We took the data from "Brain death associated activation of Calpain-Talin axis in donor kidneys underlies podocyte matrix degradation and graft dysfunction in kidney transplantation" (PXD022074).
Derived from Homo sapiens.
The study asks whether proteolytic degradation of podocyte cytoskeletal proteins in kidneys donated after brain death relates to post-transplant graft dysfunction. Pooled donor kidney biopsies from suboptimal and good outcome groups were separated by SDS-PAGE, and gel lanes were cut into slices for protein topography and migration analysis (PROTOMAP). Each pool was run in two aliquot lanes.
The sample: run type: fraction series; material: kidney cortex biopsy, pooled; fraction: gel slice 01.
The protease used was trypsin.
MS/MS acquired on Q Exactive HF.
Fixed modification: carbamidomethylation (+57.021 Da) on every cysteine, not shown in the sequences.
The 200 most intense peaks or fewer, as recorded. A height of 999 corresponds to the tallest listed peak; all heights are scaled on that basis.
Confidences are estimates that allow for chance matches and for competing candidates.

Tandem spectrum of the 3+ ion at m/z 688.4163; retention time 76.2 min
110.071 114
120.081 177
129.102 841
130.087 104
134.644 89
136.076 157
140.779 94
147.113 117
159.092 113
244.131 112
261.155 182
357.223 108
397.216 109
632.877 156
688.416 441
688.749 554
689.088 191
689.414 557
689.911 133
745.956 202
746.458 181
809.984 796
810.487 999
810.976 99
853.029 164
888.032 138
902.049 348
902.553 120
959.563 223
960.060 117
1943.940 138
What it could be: {"SLRPAVERLELLLQIANK": "90%"}
PTMs: none; Formula: C92H163N27O26; Calculated monoisotopic mass: 2062.2263 Da; Precursor error: +0.4 ppm; Matched intensity: 69%; Bonds covered: 6 of 17; Protein's organism: Homo sapiens; Precursor neutral mass: 2062.227 Da; Order not shown by the fragments: S1-R3, P4-L11, I15-A16
Labelled peaks: y1-H2O (129.102); y1-NH3 (130.087); y1 (147.113); y2-NH3 (244.131); y2 (261.155); b3 (357.223); b11^2+ (632.877); parent^3+ (688.416); parent^3+ 13C (688.749); parent^3+ 13C2 (689.088); b13^2+ (745.956); b13^2+ 13C (746.458); b14^2+ (809.984); b14^2+ 13C (810.487); b16^2+ (902.049); b16^2+ 13C (902.553)